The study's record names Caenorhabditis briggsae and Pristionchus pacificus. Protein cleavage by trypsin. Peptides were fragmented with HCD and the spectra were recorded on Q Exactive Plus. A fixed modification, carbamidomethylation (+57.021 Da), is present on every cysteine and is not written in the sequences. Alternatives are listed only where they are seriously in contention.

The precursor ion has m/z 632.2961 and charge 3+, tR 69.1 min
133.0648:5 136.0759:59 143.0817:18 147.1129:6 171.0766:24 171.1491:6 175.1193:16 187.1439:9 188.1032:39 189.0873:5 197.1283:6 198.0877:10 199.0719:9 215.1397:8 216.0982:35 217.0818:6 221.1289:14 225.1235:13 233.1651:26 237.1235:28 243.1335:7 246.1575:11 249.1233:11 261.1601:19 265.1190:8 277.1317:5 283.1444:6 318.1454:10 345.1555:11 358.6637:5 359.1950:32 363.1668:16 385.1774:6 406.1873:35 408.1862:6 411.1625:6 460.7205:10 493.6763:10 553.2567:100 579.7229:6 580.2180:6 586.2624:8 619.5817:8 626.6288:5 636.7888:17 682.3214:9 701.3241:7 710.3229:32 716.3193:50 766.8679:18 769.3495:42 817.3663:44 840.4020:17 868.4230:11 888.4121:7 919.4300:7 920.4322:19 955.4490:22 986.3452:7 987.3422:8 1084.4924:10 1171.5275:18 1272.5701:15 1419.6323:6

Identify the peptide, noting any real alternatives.
1. NTFLFTSESVSEGHPDK, 90%

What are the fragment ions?
147.1129: y1, 171.0766: internal-TS-H2O, 188.1032: a2, 189.0873: internal-TS, 198.0877: b2-H2O, 199.0719: b2-NH3, 216.0982: b2, 217.0818: internal-SE, 221.1289: internal-TF-CO, 233.1651: internal-FL-CO, 249.1233: internal-TF, 261.1601: internal-FL, 345.1555: b3-H2O, 359.1950: y3, 363.1668: b3, 385.1774: y7++, 411.1625: internal-SEGH, 586.2624: y11++, 626.6288: prec-NH3+++, 636.7888: y12++, 682.3214: y6, 701.3241: y13-H2O++, 710.3229: y13++, 766.8679: y14++, 769.3495: y7, 840.4020: y15++, 868.4230: y8, 955.4490: y9, 1084.4924: y10, 1171.5275: y11, 1272.5701: y12, 1419.6323: y13

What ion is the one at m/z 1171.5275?
It is y11 at m/z 1171.5275: the last 11 residues (SESVSEGHPDK), charge 1+.

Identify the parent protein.
S-adenosylmethionine synthase (WBGene00092819, A0A2A6BEC4, Pristionchus pacificus), residues 4 to 20.